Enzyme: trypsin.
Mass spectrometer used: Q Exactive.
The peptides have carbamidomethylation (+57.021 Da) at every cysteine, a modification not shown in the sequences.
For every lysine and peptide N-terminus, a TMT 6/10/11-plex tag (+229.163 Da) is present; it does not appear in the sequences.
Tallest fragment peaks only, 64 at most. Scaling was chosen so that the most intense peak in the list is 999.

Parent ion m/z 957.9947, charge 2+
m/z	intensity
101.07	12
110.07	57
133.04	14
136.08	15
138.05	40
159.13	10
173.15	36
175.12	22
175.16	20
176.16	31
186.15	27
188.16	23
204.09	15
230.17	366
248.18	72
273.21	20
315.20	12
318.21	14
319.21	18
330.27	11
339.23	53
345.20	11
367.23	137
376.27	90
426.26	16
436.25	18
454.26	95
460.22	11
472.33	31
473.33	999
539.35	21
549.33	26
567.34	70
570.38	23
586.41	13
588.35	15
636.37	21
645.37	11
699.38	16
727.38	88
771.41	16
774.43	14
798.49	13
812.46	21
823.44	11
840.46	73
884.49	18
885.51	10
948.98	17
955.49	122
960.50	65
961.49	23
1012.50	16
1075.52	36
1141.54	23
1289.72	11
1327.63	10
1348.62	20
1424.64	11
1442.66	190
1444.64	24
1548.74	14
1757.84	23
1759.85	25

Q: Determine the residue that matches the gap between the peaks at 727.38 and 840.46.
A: The two peaks differ by 113.08; this matches leucine or isoleucine (L/I), residue mass 113.08.

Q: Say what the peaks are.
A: 473.33 [y2] | 230.17 [whole tag] | 1442.66 [b10] | 367.23 [b1] | 955.49 [b6] | 454.26 [b2] | 376.27 [y1] | 727.38 [b4] | 840.46 [b5] | 567.34 [b3] | 960.50 [y6] | 110.07 [imm(H)] | 339.23 [a1] | 1075.52 [y7] | 549.33 [b3-H2O] | 1141.54 [b8] | 539.35 [a3] | 812.46 [a5] | 1348.62 [y9] | 436.25 [b2-H2O] | 948.98 [precursor-H2O 2+] | 426.26 [a2] | 699.38 [a4] | 1012.50 [b7] | 588.35 [y3] | 1548.74 [y11] | 133.04 [imm(C(cam))] | 774.43 [y4] | 1424.64 [b10-H2O] | 1327.63 [b9]

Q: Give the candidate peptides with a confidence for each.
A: HSICIN[Deamidated]GEWDPK
Confidence: very high, 99%

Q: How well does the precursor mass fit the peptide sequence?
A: The m/z should be 957.9928 in theory, so the error is +1.9 ppm.

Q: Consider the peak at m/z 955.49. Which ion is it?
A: The ion b6 gives the peak at m/z 955.49; it corresponds to the first 6 residues (HSICIN), charge 1+.

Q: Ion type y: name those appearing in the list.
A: y1, y2, y3, y4, y6, y7, y9 and y11.

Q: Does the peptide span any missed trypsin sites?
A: None present.